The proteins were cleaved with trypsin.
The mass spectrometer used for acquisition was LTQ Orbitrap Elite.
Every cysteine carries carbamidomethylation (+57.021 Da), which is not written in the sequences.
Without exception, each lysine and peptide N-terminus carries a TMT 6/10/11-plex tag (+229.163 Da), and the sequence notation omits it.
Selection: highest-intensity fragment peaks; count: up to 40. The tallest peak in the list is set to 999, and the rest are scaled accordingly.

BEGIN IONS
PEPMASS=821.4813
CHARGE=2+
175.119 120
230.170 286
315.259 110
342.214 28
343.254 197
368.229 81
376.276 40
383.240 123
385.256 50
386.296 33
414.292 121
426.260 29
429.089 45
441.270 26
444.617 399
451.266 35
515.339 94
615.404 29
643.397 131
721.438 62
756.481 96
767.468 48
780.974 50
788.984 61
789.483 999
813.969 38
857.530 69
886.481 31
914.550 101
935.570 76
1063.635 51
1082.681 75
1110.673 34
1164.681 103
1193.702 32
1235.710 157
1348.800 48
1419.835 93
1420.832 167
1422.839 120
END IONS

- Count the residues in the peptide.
  Its length is 13 residues.

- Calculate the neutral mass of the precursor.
  Take the m/z, subtract 1.00728, multiply what remains by 2, and you get 1640.948 Da.

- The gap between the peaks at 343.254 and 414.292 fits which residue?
  The residue mass of alanine (A) is 71.037, which matches the gap of 71.038.

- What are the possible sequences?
  LATQLTGPVM[+15.9949]PIR (99%)

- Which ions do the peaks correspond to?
  y1 = 175.119 | y3 = 385.256 | y8 = 886.481 | b1 = 343.254 | b2 = 414.292 | b3 = 515.339 | b4 = 643.397 | b5 = 756.481 | b6 = 857.530 | b7 = 914.550 | b9 = 1110.673 | y3-NH3 = 368.229 | y7-CH4SO = 721.438 | y9-CH4SO = 935.570 | y11-CH4SO = 1164.681 | y12-CH4SO = 1235.710 | b10-CH4SO = 1193.702 | a1 = 315.259 | a2 = 386.296 | a4 = 615.404 | a9 = 1082.681 | parent-CH4SO++ = 789.483 | whole tag = 230.170